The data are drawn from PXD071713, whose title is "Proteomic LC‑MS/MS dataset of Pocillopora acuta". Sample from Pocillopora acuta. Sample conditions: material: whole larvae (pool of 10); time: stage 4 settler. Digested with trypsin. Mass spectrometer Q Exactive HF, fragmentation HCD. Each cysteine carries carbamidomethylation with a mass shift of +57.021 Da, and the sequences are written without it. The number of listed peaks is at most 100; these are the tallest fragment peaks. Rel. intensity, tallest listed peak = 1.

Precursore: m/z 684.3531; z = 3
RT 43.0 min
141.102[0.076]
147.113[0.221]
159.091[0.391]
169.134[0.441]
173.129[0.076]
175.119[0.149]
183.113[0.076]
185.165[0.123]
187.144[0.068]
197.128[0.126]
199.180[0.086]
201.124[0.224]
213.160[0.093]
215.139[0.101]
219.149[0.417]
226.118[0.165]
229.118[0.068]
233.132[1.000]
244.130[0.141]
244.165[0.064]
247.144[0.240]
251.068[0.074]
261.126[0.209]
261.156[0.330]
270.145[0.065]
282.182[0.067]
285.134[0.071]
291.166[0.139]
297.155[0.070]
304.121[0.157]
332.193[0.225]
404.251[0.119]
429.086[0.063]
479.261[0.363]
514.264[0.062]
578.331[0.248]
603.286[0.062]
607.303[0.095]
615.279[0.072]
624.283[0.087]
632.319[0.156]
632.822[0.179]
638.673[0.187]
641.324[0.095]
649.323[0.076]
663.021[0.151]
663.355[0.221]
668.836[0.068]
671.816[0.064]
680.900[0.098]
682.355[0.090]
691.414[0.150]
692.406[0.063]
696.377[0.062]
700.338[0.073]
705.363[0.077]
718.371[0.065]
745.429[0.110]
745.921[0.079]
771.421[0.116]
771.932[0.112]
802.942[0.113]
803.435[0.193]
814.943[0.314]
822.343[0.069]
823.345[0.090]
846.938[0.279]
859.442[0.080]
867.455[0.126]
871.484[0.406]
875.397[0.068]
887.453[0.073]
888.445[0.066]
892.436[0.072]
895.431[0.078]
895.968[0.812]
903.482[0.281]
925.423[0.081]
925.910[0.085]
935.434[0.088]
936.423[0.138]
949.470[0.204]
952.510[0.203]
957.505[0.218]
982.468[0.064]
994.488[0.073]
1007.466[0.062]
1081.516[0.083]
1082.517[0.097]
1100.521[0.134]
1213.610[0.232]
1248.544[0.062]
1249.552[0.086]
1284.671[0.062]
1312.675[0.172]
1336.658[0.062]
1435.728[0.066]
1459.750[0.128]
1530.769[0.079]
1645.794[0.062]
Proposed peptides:
1. M[+15.9949]LGEDELRDATLLVFANK 99%
Mods: oxidation on M1
Chemical formula: C89H147N23O30S
Monoisotopic mass: 2050.0405 Da
Intensity explained: 30%
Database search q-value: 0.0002
Observed mass: 2050.037 Da
Peak labels:
  147.11 y1
  197.13 b2-CH4SO
  233.13 a2
  244.13 y2-NH3
  261.13 b2
  261.16 y2
  332.19 y3
  479.26 y4
  514.26 internal-DELR
  578.33 y5
  615.28 b11-H2O++
  624.28 b11++
  663.02 precursor-CH4SO+++
  663.36 precursor-CH4SO+++ 13C
  671.82 b12-H2O++
  680.90 y12++
  691.41 y6
  745.43 y13++
  802.94 y14++
  867.46 y15++
  952.51 y17++
  1082.52 b10-CH4SO